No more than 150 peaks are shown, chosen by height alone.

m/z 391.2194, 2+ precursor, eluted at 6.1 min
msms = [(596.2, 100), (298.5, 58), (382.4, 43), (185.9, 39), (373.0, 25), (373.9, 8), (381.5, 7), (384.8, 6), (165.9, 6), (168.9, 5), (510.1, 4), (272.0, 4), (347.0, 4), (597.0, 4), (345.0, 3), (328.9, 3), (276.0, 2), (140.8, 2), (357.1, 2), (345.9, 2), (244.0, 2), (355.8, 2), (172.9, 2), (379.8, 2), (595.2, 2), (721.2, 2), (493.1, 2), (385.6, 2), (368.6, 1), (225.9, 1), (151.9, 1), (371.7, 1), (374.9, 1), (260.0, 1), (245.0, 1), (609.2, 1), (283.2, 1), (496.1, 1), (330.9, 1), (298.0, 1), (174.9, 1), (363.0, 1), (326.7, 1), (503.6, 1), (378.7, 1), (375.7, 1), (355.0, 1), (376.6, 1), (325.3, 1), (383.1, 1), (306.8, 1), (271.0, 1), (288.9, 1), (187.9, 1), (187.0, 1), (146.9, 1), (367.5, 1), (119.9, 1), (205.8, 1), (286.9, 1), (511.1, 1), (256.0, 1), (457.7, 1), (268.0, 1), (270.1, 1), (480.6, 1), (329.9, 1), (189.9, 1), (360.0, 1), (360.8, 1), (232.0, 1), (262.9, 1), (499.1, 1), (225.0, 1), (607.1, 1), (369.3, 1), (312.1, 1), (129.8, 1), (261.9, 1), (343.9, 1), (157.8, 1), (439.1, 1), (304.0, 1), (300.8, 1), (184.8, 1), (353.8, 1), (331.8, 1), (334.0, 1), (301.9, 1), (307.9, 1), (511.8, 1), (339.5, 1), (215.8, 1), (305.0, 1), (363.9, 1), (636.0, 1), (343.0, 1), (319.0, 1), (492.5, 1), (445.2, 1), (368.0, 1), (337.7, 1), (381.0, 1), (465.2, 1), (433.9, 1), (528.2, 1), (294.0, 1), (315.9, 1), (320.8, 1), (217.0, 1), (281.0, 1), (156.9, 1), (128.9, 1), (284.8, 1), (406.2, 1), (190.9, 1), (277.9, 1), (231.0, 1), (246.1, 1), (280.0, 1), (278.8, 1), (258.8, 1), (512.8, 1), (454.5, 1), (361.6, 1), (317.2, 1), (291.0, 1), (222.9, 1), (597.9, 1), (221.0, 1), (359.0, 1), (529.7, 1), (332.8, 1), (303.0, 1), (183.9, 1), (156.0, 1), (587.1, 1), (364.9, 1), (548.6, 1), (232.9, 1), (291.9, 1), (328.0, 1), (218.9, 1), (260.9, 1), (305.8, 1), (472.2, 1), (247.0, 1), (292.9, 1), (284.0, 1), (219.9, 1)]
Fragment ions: 373.0 [b4], 244.0 [a3], 345.0 [a4], 382.4 [prec-H2O²⁺], 373.9 [b4 13C]
Potential peptides:
  ATVTHPR, moderate

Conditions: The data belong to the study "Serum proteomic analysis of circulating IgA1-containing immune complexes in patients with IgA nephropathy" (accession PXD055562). Organism: Homo sapiens. Peptides were produced with trypsin as the protease. Which instrument? LTQ Orbitrap Velos. Low-resolution MS/MS; allow 0.5 m/z on fragment masses.